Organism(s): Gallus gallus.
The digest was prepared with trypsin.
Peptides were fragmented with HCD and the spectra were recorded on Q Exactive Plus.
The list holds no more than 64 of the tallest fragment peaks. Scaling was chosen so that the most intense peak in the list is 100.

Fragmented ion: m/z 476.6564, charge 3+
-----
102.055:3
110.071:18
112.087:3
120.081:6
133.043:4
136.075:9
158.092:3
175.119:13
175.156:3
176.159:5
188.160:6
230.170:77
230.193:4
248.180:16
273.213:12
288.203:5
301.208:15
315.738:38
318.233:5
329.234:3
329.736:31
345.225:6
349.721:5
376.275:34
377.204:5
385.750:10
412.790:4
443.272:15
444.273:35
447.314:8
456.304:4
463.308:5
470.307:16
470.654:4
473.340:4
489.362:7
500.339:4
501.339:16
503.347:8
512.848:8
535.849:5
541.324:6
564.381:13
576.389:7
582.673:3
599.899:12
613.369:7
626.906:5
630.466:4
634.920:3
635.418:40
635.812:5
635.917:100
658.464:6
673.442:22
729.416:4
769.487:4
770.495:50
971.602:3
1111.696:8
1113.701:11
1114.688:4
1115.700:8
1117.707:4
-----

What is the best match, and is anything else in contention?
(tmt)-AK(tmt)PPSIK(tmt)
Chance of being right: 99%
Other candidates: none found

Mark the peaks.
230.170: whole tag; 273.213: a1; 301.208: b1; 329.736: b2²⁺; 376.275: y1; 385.750: y5²⁺; 470.307: b5²⁺; 470.654: precursor-H2O³⁺; 489.362: y2; 564.381: y6²⁺; 576.389: y3; 630.466: a2; 658.464: b2; 673.442: y4; 770.495: y5

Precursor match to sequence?
The error is -0.5 ppm relative to the theoretical m/z of 476.6566.

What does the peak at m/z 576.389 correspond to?
The peak at m/z 576.389 belongs to y3, i.e. the last 3 residues (SIK), charge 1+.

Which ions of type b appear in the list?
b1, b2 and b5.